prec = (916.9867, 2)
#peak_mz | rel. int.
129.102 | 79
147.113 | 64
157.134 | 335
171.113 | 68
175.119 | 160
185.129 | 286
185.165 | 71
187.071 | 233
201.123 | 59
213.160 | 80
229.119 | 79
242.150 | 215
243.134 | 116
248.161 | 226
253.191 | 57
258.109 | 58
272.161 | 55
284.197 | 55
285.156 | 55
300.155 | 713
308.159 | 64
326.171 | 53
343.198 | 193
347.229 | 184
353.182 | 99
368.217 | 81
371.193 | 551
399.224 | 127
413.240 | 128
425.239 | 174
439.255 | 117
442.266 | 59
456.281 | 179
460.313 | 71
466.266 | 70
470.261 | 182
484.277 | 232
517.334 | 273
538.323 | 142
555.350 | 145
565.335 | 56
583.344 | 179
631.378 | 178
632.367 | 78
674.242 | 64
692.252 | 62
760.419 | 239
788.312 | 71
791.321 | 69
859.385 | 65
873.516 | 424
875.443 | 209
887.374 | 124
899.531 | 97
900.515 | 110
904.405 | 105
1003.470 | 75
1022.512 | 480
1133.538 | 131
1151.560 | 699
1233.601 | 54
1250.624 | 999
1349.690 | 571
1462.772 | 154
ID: ALGELVVEFDENGLVTK (almost certain, 99%)
Monoisotopic mass: 1831.9567 Da
Share of listed intensity explained: 77%
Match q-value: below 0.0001
Precursor neutral mass: 1831.959 Da
Stretches of unproven order: A1-L2
Annotation:
m/z 1250.62: y11
m/z 300.16: internal-LGE
m/z 1151.56: y10
m/z 1349.69: y12
m/z 371.19: b4
m/z 1022.51: y9
m/z 157.13: a2
m/z 185.13: b2
m/z 517.33: y5
m/z 760.42: y7
m/z 187.07: internal-GE
m/z 484.28: b5
m/z 248.16: y2
m/z 242.15: b3
m/z 875.44: y8
m/z 343.20: a4
m/z 347.23: y3
m/z 583.34: b6
m/z 456.28: a5
m/z 631.38: y6
m/z 1462.77: y13
m/z 555.35: a6
m/z 1133.54: y10-H2O
m/z 413.24: internal-LGEL
m/z 399.22: internal-GELV
m/z 243.13: internal-EL
m/z 353.18: b4-H2O
m/z 213.16: internal-LV
m/z 229.12: internal-VE
m/z 129.10: y1-H2O
m/z 185.17: internal-LV-CO
m/z 460.31: y4
m/z 466.27: b5-H2O
m/z 171.11: internal-LG
m/z 147.11: y1
m/z 201.12: internal-VT
m/z 565.34: b6-H2O
m/z 285.16: internal-NGL
m/z 1233.60: y11-NH3

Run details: Recorded for this sample: organism: Treponema phagedenis; material: cell pellet. Digestion: trypsin. Which instrument? Q Exactive.